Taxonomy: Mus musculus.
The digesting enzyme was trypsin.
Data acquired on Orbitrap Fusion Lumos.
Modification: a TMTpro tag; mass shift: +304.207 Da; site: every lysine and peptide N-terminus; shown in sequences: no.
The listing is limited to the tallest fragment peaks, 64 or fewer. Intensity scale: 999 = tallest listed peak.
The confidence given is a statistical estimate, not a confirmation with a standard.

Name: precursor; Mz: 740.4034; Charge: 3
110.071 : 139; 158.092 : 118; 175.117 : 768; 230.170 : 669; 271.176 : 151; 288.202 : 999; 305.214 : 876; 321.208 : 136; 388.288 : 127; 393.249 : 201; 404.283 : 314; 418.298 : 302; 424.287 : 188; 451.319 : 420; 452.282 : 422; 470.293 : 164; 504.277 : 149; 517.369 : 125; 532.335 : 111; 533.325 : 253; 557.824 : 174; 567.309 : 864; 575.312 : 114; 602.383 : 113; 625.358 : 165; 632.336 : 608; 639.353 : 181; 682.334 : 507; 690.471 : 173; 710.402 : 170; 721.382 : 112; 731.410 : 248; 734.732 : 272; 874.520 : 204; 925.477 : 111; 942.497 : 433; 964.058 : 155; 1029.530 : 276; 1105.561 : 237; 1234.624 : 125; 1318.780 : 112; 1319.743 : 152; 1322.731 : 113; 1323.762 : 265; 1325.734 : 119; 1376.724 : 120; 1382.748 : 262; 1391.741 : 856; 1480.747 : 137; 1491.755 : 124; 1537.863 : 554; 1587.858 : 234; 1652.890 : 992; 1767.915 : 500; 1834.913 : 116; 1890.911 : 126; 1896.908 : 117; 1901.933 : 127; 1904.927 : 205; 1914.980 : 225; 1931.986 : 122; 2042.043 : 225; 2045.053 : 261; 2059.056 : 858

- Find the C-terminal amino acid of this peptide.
  Arginine, R.

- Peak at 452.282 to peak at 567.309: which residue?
  A residue mass of 115.027, that of asparagine (N) with deamidation, matches the observed gap of 115.027.

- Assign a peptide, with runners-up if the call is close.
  {"FN(deam)DKYNPVGASELR": 0.99}

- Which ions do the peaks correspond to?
  - 158.09: y1-NH3
- 175.12: y1
- 271.18: y2-NH3
- 288.20: y2
- 305.21: intact tag
- 424.29: a1
- 452.28: b1
- 504.28: y4
- 557.82: b4^2+
- 567.31: b2
- 575.31: y5
- 632.34: y6
- 639.35: b5^2+
- 682.33: b3
- 734.73: precursor-NH3^3+
- 925.48: y9-NH3
- 942.50: y9
- 1105.56: y10
- 1391.74: b6
- 1537.86: y11
- 1587.86: b8
- 1652.89: y12
- 1767.92: y13
- 1914.98: b12-NH3
- 1931.99: b12

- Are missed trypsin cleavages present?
  Yes; the enzyme missed 1, after K4.

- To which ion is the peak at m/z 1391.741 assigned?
  The annotation at m/z 1391.741 is b6, which stands for the first 6 residues (FNDKYN), charge 1+.